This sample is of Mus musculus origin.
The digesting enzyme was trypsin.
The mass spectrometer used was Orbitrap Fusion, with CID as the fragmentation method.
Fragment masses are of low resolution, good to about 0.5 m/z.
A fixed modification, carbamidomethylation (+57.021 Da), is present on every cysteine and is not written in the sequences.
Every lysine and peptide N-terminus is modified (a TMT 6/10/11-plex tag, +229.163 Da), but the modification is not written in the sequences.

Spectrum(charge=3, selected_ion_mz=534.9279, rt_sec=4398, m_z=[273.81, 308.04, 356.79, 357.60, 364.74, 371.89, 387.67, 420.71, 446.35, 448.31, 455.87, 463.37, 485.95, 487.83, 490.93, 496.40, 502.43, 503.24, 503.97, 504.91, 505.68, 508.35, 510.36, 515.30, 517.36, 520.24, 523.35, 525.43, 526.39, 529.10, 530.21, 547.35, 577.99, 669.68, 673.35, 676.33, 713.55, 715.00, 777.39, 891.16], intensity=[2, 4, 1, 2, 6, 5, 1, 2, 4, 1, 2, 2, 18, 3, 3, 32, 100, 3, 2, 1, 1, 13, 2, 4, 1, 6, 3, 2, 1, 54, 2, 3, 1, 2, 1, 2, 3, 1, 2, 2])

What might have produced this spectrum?
CRS[Phospho]LTEVCLR
Reliability: very high

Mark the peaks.
b(2)^2+ at 273.81 | b(3)-H3PO4^2+ at 308.04 | b(4)-H3PO4^2+ at 364.74 | p-H3PO4^3+ at 502.43 | y(4) at 547.35 | y(6) at 777.39

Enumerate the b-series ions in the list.
b2.

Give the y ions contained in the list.
y4 and y6.

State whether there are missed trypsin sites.
1, located after R2.